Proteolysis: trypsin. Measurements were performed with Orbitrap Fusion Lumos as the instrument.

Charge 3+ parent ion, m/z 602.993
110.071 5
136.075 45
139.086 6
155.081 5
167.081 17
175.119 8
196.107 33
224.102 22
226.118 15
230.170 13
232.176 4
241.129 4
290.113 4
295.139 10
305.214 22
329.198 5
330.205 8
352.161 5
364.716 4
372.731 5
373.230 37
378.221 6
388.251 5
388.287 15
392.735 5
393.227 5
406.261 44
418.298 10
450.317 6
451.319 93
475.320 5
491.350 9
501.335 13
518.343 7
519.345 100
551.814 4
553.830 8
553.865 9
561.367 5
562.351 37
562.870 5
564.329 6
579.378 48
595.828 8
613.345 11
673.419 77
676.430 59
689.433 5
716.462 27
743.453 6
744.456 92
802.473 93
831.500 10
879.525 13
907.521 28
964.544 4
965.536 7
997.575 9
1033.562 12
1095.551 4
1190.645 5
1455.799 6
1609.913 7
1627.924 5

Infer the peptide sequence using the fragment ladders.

With a charge of 3+, the precursor at m/z 602.993 amounts to 1805.957 Da as a neutral molecule.

y series from the C-terminal end, starting value H2O + H+ (19.018):
y1 451.319: +432.301 = K(+304.21)
y2 579.378: +128.059 = Q
y3 676.430: +97.052 = P
What remains between the final y ion and the whole peptide (MH+)? 1130.53 = a gap that this step does not resolve

b series, read from the N-terminus, starting from a proton (1.007):
b1 406.261: +405.254 = T with the terminal +304.21
b2 519.345: +113.084 = L/I
b4 673.419: +154.074 = possibly G + P (order not shown)
b5 744.456: +71.037 = A
b6 907.521: +163.065 = Y
b7 964.544: +57.023 = G

Between the cleavages of b 964.544 and y 676.430, by the precursor mass: 167.00 = S(+79.97)

Reading, N- to C-terminus: [TMTpro]-TL[154.074 Da]AYGS[Phospho]PQK[TMTpro] (unresolved stretches are given as masses). L = Leu or Ile.

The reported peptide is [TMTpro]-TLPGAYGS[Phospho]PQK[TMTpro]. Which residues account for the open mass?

154.074 Da is PG, whose residues add up to 154.074.
Peptide mass: 1805.957 Da (calculated).

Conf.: 0.99
Peak annotations: 136.075 = immonium Y; 155.081 = internal PG; 226.118 = internal PQ; 305.214 = cleaved tag; 330.205 = y(3)-NH3++; 373.230 = y(4)-H3PO4++; 406.261 = b(1); 451.319 = y(1); 491.350 = a(2); 501.335 = b(2)-H2O; 519.345 = b(2); 561.367 = y(2)-H2O; 562.351 = y(2)-NH3; 579.378 = y(2); 595.828 = y(9)-H3PO4++; 673.419 = b(4); 676.430 = y(3); 716.462 = a(5); 744.456 = b(5); 802.473 = y(5)-H3PO4; 879.525 = a(6); 907.521 = b(6); 964.544 = b(7); 965.536 = y(6)-H3PO4; 1033.562 = b(8)-H3PO4; 1190.645 = y(9)-H3PO4